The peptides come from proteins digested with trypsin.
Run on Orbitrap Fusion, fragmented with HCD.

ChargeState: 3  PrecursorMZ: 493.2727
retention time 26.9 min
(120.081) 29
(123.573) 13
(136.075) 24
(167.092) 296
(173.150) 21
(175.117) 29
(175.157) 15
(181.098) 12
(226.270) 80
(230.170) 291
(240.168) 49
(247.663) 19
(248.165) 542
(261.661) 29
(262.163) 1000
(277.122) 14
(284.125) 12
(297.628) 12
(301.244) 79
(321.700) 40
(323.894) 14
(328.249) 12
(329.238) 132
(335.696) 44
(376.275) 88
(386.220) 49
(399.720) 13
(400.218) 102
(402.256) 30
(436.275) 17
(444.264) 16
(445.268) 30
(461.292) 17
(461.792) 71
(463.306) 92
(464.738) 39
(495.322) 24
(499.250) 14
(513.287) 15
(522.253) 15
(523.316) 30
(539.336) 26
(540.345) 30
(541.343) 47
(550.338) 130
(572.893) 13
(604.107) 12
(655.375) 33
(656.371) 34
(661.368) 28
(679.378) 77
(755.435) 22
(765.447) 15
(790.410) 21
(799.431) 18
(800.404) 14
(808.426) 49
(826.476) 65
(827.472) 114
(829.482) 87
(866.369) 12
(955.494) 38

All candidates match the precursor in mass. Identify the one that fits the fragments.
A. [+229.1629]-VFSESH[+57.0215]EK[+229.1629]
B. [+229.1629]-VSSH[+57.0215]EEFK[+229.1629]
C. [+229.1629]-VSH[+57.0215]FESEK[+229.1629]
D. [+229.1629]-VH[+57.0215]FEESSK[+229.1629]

Answer: D
b and y ions matched in the spectrum: 2 for A, 2 for B, 2 for C and 13 for D.

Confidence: probable, 90%
Annotation:
262.16 → b2++
230.17 → whole tag
329.24 → b1
550.34 → y3
400.22 → b4++
463.31 → y2
376.28 → y1
301.24 → a1
679.38 → y4
808.43 → y5
335.70 → b3++
464.74 → b5++
955.49 → y6
523.32 → b2
120.08 → immonium F
661.37 → y4-H2O
495.32 → a2
790.41 → y5-H2O
799.43 → b4
499.25 → b6-H2O++